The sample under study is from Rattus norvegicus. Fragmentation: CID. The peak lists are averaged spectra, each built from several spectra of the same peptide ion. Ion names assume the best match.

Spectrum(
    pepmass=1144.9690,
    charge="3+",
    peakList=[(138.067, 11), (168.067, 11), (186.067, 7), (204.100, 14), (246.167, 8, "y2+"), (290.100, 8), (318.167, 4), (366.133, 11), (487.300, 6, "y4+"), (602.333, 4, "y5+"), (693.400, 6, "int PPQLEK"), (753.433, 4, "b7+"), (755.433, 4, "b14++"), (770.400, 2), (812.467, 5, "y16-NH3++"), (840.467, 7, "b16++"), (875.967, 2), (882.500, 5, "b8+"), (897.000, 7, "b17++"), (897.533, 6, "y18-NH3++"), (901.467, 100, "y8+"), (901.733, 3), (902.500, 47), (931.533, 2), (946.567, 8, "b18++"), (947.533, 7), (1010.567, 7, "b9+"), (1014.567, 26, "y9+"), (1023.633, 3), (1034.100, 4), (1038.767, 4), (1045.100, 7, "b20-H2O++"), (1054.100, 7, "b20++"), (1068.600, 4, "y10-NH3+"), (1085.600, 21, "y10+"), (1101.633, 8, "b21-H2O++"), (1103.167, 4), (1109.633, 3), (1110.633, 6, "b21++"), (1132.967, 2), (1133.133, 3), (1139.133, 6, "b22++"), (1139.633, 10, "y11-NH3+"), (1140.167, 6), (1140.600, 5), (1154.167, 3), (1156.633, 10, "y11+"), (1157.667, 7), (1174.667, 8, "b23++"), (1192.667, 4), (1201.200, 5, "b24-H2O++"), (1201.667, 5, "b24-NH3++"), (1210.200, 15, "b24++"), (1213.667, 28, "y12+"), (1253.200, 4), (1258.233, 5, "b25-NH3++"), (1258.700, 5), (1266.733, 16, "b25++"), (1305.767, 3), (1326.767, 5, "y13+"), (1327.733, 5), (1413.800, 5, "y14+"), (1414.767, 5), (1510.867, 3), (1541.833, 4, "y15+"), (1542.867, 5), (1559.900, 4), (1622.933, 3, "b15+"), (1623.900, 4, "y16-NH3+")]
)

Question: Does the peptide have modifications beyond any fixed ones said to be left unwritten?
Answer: No modification to report.

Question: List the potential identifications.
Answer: GIFPPQLEKPTMAVIGLVQSLGAAIPTTDLQAR
Reliability: 99%

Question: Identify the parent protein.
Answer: Flavin-containing monooxygenase 3 (Fmo3, Q9EQ76), residues 355 to 387.

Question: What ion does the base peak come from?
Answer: mz=901.467; ion=y8+; description=the last 8 residues (PTTDLQAR), charge 1+